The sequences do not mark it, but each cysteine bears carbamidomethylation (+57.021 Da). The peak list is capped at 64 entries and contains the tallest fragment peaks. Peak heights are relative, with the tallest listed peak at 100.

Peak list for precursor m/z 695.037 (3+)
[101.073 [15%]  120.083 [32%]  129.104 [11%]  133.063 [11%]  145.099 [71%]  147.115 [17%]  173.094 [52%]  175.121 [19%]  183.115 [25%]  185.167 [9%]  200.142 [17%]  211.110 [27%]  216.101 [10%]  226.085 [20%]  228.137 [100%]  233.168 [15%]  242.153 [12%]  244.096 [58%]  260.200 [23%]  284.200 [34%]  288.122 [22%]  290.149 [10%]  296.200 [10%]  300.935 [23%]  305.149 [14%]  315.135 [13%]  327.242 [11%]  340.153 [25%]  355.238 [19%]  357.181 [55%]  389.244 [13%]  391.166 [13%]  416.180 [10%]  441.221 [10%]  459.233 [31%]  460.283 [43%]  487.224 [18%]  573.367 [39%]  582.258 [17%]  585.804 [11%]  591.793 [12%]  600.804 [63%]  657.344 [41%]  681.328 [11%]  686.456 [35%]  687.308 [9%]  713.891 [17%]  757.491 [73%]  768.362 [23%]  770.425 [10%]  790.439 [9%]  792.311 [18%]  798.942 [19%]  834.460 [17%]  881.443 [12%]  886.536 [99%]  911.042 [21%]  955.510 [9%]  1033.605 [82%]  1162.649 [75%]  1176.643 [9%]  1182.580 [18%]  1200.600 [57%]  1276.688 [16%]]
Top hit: unidentified

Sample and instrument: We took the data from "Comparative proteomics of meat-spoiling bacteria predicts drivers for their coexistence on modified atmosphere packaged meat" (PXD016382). Conditions of this sample: material: bacterial cells; medium: meat simulation medium; time: exponential growth phase. Digestion: trypsin. Instrument: Q Exactive HF-X; fragmentation: HCD.